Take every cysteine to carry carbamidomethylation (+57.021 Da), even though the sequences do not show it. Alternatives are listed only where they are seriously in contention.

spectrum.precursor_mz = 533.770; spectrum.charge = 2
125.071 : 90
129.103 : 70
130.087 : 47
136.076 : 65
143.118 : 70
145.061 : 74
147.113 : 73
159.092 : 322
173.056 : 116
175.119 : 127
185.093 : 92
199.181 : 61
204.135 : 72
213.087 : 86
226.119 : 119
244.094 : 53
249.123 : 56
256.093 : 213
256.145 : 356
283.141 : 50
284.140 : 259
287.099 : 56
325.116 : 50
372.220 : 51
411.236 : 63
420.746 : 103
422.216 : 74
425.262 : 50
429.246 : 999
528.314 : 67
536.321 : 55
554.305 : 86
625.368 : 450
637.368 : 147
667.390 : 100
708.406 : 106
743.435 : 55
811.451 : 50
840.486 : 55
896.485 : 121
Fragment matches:
y1-H2O	129.103
y1-NH3	130.087
y1	147.113
immonium W	159.092
y2	204.135
internal PQ	226.119
b2	256.093
y5-NH3++	256.145
internal PQG	283.141
internal PW	284.140
y4-H2O	411.236
y4	429.246
y5	528.314
y6	625.368
y7	811.451
Candidate sequences: {"[Carbamyl]-DPWPVPQGK": "99%"}
Theoretical neutral mass: 1065.5243 Da; Matched intensity: 62%; Protein match: Protein transport protein Sec23A (SEC23A, Q15436); Residues: 250-258; Protein's organism: Homo sapiens; Precursor neutral mass: 1065.525 Da; Residues the ladder does not order: D1-P2, P6-Q7

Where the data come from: Sample species: Homo sapiens. Sample conditions: clinical group: histologically normal; time: adult; material: monocytes; extract: basic reversed-phase peptide fractionation; method: basic reversed-phase fractionation, LTQ Orbitrap Elite; fraction: 16. Digestion was done with trypsin. Spectra were acquired by HCD fragmentation.